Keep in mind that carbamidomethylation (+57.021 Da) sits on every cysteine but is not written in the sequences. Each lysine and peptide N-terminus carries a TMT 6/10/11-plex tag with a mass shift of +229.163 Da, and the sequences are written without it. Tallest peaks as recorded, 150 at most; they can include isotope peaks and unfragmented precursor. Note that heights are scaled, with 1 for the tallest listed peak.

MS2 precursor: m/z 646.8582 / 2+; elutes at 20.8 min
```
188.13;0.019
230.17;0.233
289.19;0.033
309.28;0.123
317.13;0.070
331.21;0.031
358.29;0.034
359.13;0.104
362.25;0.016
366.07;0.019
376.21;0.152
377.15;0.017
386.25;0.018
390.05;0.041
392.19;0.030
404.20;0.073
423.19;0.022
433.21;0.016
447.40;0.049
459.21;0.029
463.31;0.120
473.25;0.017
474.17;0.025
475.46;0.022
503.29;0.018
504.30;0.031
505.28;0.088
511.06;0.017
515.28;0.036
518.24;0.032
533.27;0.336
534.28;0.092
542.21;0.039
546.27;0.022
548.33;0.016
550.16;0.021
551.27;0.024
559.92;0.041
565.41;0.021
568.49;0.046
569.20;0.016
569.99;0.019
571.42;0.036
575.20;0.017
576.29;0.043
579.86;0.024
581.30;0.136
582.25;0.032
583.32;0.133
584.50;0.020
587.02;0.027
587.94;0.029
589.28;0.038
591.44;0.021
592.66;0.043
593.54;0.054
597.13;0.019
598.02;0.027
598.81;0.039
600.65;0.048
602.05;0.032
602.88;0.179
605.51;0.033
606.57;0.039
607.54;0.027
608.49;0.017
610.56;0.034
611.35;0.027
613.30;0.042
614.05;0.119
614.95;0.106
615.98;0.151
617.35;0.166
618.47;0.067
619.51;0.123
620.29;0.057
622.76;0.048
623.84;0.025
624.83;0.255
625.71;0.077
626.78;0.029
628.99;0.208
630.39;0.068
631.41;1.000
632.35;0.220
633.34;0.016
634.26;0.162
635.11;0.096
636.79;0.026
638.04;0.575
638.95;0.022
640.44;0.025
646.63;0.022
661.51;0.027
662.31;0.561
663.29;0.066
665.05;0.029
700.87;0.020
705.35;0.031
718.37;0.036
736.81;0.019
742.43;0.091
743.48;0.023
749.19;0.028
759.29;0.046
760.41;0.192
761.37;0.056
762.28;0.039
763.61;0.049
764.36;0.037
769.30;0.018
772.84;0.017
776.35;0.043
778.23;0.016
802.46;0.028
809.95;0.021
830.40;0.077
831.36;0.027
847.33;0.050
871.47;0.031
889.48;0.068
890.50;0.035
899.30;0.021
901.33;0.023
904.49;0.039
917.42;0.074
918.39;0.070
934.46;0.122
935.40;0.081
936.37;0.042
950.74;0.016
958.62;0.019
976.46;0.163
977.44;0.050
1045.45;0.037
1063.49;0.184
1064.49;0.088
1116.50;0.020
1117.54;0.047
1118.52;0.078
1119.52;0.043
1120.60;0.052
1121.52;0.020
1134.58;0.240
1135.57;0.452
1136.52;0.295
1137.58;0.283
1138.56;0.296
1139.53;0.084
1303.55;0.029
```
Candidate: SSEEPASK, firm, 99%
Modifications: only the fixed ones
Precursor error: -0.5 ppm
Protein: Zinc finger protein 512B (Zfp512b, B7ZCR6)
Protein's organism: Mus musculus
Precursor neutral mass: 1291.702 Da
What each peak is: 289.19 = a1 | 317.13 = b1 | 358.29 = y1-H2O | 376.21 = y1 or a2 | 386.25 = b2-H2O | 404.20 = b2 | 463.31 = y2 | 505.28 = a3 | 515.28 = b3-H2O | 533.27 = b3 | 534.28 = y3 | 631.41 = y4 | 632.35 = y4 isotope | 634.26 = a4 | 638.04 = precursor-H2O(2+) | 662.31 = b4 | 663.29 = b4 isotope | 742.43 = y5-H2O | 759.29 = b5 | 760.41 = y5 | 761.37 = y5 isotope | 830.40 = b6 | 831.36 = b6 isotope | 871.47 = y6-H2O | 917.42 = b7 | 976.46 = y7 | 977.44 = y7 isotope

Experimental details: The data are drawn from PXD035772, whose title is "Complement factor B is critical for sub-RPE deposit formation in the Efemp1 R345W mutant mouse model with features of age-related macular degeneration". The sample was obtained from Mus musculus. Whole eyes minus lens; reduction, alkylation, ethanol-chloroform precipitation, trypsin digestion, TMT11 labelling, pooled, high-pH reversed-phase fractionation into 12 fractions, SPS-MS3 on Orbitrap Fusion Lumos. The peptides result from digestion with trypsin. Instrument used: Orbitrap Fusion Lumos. Fragmentation used: CID. Fragment masses are of low resolution, good to about 0.5 m/z.